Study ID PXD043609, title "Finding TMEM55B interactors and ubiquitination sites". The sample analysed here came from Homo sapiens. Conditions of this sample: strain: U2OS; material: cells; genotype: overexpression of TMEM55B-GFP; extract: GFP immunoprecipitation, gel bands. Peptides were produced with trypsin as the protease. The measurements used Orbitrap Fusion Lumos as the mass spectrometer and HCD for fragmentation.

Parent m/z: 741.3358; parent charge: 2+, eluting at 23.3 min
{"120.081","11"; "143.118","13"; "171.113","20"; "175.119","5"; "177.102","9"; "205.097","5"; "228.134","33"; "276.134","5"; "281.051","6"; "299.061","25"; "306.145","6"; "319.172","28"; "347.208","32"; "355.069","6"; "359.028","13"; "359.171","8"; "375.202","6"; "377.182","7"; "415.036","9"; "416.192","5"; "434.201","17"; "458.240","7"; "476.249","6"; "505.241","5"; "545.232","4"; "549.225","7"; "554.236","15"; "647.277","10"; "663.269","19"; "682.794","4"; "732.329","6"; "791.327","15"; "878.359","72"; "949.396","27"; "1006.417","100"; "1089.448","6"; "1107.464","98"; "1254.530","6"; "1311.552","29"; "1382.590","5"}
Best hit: VAGFTGASQNDDGSR
Certainty: 0.99
Could also be: none
Mods: none | Calculated monoisotopic mass: 1480.6542 Da | Share of listed intensity explained: 90% | Bond coverage: 13 of 14 | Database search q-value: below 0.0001 | Protein's organism: Homo sapiens | Observed mass: 1480.657 Da | Order not fixed by the main ion series: G13-S14
What each peak is: 120.081 (imm. F) | 143.118 (a2) | 171.113 (b2) | 175.119 (y1) | 177.102 (GF-CO internal) | 205.097 (GF internal) | 228.134 (b3) | 276.134 (AGF internal) | 306.145 (GFT internal) | 319.172 (y3) | 347.208 (a4) | 375.202 (b4) | 377.182 (AGFT internal) | 416.192 (y4-H2O) | 434.201 (y4) | 458.240 (b5-H2O) | 476.249 (b5) | 545.232 (y11-H2O 2+) | 549.225 (y5) | 554.236 (y11 2+) | 647.277 (y13-H2O 2+) | 663.269 (y6) | 682.794 (y14-H2O 2+) | 732.329 (parent-H2O 2+) | 791.327 (y7) | 878.359 (y8) | 949.396 (y9) | 1006.417 (y10) | 1089.448 (y11-H2O) | 1107.464 (y11) | 1254.530 (y12) | 1311.552 (y13) | 1382.590 (y14)